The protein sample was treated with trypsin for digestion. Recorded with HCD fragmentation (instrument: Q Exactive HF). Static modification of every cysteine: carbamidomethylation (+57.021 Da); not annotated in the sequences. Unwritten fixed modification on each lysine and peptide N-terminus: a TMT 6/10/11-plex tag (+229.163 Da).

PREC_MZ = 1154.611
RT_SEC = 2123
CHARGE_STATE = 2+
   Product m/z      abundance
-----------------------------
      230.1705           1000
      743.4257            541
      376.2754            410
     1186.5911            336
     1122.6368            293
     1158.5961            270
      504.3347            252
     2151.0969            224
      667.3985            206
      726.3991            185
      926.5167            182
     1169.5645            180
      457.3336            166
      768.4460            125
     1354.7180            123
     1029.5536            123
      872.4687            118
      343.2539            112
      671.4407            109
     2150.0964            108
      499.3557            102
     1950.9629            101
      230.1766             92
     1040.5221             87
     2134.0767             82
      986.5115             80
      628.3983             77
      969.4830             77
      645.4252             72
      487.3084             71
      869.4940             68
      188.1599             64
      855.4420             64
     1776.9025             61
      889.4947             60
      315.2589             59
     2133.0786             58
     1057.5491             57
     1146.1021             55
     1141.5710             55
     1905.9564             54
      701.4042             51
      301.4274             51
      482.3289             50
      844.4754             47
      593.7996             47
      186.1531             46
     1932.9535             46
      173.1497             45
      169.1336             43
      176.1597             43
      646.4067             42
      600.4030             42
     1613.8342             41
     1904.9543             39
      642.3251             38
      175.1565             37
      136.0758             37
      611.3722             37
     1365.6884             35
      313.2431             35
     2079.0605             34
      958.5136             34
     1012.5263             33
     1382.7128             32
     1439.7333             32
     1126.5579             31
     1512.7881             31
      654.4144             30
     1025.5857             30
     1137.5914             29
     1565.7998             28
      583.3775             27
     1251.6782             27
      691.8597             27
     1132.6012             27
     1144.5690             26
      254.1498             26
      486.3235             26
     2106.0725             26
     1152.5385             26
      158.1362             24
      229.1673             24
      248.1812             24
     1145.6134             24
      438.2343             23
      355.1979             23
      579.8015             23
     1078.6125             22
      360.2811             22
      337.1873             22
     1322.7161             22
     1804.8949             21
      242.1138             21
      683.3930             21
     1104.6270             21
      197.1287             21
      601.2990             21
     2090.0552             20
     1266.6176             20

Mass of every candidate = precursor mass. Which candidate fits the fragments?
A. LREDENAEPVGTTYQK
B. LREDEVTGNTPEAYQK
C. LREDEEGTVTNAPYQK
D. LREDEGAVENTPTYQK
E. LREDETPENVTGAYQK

Select A (LREDENAEPVGTTYQK). The matched b and y ions number 26 for A, 11 for B, 11 for C, 12 for D and 11 for E.

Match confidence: secure
Explained peaks: immonium Y = 136.0758; PV-CO internal = 169.1336; PV internal = 197.1287; cleaved tag = 230.1705; PVG internal = 254.1498; a1 = 315.2589; b1 = 343.2539; PVGT internal = 355.1979; y1 = 376.2754; b2-NH3 = 482.3289; y2-H2O = 486.3235; y2-NH3 = 487.3084; b2 = 499.3557; y2 = 504.3347; b8 2+ = 593.7996; a3 = 600.4030; b3-NH3 = 611.3722; b3 = 628.3983; b9 2+ = 642.3251; y3 = 667.3985; b10 2+ = 691.8597; b4-NH3 = 726.3991; b4 = 743.4257; y4 = 768.4460; a5 = 844.4754; b5-NH3 = 855.4420; y5 = 869.4940; b5 = 872.4687; y6 = 926.5167; a6 = 958.5136; b6-NH3 = 969.4830; b6 = 986.5115; y7 = 1025.5857; a7 = 1029.5536; b7-NH3 = 1040.5221; b7 = 1057.5491; y8-H2O = 1104.6270; y8 = 1122.6368; p-H2O 2+ = 1145.6134; p-NH3 2+ = 1146.1021; a8 = 1158.5961; b8-NH3 = 1169.5645; b8 = 1186.5911; y9 = 1251.6782; b9-NH3 = 1266.6176; y10 = 1322.7161; a10 = 1354.7180; b10-NH3 = 1365.6884; b10 = 1382.7128; b11 = 1439.7333; y12 = 1565.7998; a14 = 1776.9025; b14 = 1804.8949; a15 = 1904.9543; a15 isotope = 1905.9564; b15 = 1932.9535